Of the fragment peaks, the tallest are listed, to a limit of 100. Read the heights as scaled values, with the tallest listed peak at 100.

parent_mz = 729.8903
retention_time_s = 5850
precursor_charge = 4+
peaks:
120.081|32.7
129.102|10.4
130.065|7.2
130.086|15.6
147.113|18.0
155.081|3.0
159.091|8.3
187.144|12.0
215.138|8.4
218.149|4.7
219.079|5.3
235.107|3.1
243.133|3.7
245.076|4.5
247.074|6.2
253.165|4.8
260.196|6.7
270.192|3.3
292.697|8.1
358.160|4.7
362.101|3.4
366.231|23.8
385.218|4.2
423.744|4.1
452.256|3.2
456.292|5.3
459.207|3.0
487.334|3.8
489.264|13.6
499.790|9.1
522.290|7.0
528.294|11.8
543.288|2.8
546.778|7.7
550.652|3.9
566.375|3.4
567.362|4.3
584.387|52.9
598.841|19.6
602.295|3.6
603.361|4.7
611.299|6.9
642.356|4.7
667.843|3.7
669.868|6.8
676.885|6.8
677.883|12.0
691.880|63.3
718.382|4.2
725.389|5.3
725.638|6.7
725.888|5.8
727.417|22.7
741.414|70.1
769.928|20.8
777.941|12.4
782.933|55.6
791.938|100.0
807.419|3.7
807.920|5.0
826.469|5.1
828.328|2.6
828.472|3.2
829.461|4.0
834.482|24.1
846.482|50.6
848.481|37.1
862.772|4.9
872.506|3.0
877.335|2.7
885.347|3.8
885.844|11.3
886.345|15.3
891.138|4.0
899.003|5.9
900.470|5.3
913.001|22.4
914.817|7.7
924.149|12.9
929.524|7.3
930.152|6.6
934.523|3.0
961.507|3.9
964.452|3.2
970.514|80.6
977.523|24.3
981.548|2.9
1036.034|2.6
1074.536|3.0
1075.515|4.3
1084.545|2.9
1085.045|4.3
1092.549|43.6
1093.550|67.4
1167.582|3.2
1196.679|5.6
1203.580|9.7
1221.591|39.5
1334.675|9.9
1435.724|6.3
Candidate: IRDASVTVRPTWVTIEDMDFPRLAK
Conf.: 0.99
Could also be: nothing close
Calculated mass: 2915.5327 Da | Precursor error: -0.2 ppm | Intensity explained: 82% | Protein: Eukaryotic translation initiation factor 3 subunit D (LOC113492047, A0A7E5VA16) | Neutral mass: 2915.532 Da | Residues the ladder does not order: I1-R2, A4-S5, V8-R9, P10-T11
Fragment annotation: 791.938 -> b14++; 970.514 -> b17++; 741.414 -> b13++; 1093.550 -> b19++; 691.880 -> b12++; 782.933 -> b14-H2O++; 584.387 -> y5+; 846.482 -> y7+; 1092.549 -> y9+; 1221.591 -> y10+; 848.481 -> b15++; 120.081 -> immonium F; 977.523 -> y8+; 366.231 -> y6++; 913.001 -> b16++; 598.841 -> b11++; 147.113 -> y1+; 130.086 -> y1-NH3+; 489.264 -> y8++; 924.149 -> b24+++; 187.144 -> int. TI-CO; 528.294 -> b14+++; 129.102 -> y1-H2O+; 1334.675 -> y11+; 1203.580 -> y10-H2O+; 499.790 -> b9++; 215.138 -> int. TI; 159.091 -> immonium W; 292.697 -> y5++; 546.778 -> y9++; 611.299 -> y10++; 725.638 -> precursor-NH3++++; 1435.724 -> y12+; 247.074 -> int. DM; 725.888 -> precursor-NH3++++ isotope; 1196.679 -> b11+; 900.470 -> b23+++; 219.079 -> int. DM-CO; 725.389 -> y18+++; 456.292 -> int. VTVR; 862.772 -> b22+++; 253.165 -> b2-NH3+; 358.160 -> int. IED; 218.149 -> y2+; 642.356 -> b6+; 245.076 -> int. ED; 1075.515 -> y9-NH3+; 567.362 -> y5-NH3+; 1085.045 -> b19-H2O++ isotope; 385.218 -> b3+; 423.744 -> y7++; 829.461 -> y7-NH3+; 961.507 -> b17-H2O++; 487.334 -> y4+; 667.843 -> y11++; 243.133 -> int. IE; 602.295 -> y10-H2O++; 362.101 -> int. DMD; 270.192 -> b2+; 828.472 -> y7-H2O+; 459.207 -> int. TIED; 1074.536 -> y9-H2O+; 1084.545 -> b19-H2O++; 981.548 -> b9-NH3+; 543.288 -> b5+; 1036.034 -> b18++

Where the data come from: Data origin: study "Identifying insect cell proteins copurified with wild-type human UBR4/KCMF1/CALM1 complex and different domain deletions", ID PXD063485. Organism(s): Trichoplusia ni. Peptides were generated by digestion with trypsin. The mass spectrometer used was Orbitrap Exploris 480, with HCD as the fragmentation method.